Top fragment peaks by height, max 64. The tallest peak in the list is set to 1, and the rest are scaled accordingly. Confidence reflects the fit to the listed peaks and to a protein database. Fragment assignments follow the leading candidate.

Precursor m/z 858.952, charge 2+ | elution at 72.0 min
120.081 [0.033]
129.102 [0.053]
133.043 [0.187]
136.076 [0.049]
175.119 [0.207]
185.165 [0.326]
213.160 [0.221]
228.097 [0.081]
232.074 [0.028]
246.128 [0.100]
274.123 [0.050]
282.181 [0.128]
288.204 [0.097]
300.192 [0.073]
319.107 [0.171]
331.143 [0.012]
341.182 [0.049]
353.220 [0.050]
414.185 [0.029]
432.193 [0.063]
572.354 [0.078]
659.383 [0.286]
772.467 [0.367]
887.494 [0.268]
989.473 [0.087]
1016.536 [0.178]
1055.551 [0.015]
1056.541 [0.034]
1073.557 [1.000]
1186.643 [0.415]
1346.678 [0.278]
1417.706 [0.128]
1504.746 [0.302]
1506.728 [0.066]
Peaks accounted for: y_1 175.12, y_2 288.20, y_5 572.35, y_6 659.38, y_7 772.47, y_8 887.49, y_9 1016.54, y_10 1073.56, y_11 1186.64, y_12 1346.68, y_13 1417.71, y_14 1504.75, b_2 213.16, b_3 300.19, y_10-H2O 1055.55, y_10-NH3 1056.54, b_3-H2O 282.18, b_4-H2O 353.22, a_2 185.17, int AC[Carbamidomethyl] 232.07, int C[Carbamidomethyl]L-CO 246.13, int C[Carbamidomethyl]L 274.12, int SAC[Carbamidomethyl] 319.11, int C[Carbamidomethyl]LG 331.14, int SAC[Carbamidomethyl]L 432.19, Imm-C(cam) 133.04
Sequences that fit:
1. LVSAC[Carbamidomethyl]LGEDISGNLLR (near certain)
Mods: carbamidomethylation on C5 | Formula: C72H125N21O25S | Theoretical neutral mass: 1715.8876 Da | Share of listed intensity explained: 92% | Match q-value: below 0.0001

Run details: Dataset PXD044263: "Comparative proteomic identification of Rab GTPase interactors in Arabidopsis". Species sampled: Arabidopsis thaliana. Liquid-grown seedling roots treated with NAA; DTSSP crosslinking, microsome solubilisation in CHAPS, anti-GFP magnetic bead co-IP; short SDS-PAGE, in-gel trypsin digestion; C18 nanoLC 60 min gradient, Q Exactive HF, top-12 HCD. Experimental condition: strain: Col-0; material: roots; treatment: naphthyl acetic acid; dose: 5 µM; time: 3 days after treatment (17 days growth); medium: 0.3x Murashige and Skoog, 1% sucrose, liquid; extract: anti-GFP co-immunoprecipitation of crosslinked microsomes. Protease: trypsin.